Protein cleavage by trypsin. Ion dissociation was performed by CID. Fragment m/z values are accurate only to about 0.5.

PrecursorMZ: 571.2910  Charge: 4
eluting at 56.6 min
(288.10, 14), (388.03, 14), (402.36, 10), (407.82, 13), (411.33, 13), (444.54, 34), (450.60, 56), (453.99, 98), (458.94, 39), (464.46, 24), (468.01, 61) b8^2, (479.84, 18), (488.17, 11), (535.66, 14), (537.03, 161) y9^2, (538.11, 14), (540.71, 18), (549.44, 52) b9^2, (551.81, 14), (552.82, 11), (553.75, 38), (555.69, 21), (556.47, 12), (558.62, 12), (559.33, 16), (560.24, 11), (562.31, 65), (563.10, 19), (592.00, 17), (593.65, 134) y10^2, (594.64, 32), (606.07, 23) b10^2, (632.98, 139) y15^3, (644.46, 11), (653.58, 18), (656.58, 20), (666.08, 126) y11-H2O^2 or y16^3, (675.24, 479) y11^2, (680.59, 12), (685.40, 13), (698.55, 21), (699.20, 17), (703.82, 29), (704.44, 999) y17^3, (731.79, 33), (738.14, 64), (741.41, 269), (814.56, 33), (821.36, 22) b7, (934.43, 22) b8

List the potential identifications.
ATDVDRYIYLNALAERNER
Conf.: 99%
Other possibilities: none

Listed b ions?
b7, b8, b9 and b10.

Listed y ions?
y9, y10, y11, y15 and y17.

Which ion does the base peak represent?
The annotation at m/z 704.44 is y17^3, which stands for the last 17 residues (DVDRYIYLNALAERNER), charge 3+.

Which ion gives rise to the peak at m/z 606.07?
The signal at m/z 606.07 is annotated b10^2: the first 10 residues (ATDVDRYIYL), charge 2+.